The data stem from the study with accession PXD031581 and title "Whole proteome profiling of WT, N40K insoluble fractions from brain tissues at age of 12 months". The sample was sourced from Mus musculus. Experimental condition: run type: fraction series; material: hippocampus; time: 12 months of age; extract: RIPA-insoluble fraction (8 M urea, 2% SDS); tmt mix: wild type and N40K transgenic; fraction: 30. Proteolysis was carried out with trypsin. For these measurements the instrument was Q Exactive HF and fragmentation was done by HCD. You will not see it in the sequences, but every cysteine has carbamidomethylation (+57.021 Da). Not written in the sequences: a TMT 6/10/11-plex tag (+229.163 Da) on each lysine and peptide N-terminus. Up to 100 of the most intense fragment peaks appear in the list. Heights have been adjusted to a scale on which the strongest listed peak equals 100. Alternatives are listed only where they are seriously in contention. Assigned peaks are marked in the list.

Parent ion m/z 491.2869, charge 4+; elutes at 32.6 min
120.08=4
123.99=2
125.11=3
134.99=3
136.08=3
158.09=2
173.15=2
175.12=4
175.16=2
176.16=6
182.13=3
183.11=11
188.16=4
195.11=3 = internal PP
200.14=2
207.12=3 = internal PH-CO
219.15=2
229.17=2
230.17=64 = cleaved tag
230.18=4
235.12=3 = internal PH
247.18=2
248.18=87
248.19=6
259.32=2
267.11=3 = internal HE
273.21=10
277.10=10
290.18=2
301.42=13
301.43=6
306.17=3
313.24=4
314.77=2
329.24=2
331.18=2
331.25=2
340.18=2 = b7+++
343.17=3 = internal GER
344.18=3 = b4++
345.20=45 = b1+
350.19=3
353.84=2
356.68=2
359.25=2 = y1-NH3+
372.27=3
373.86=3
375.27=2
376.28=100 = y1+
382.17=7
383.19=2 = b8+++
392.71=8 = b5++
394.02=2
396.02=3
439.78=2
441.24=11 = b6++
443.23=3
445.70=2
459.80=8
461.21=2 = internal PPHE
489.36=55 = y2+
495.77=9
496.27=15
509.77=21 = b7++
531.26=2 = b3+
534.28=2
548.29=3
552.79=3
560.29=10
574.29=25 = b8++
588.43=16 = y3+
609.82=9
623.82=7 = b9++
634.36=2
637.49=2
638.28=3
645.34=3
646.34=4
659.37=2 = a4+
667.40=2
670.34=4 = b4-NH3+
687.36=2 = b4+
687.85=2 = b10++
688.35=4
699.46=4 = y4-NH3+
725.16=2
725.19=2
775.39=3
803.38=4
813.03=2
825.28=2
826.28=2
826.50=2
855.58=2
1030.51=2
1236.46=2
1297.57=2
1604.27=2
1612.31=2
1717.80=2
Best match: N[+0.9840]GERPPHEVQVIK
Estimated confidence: confident, 99%
PTMs: deamidation on N1; Precursor mass error: +4.3 ppm; Protein: RNA helicase aquarius (Aqr, Q8CFQ3); Protein's organism: Mus musculus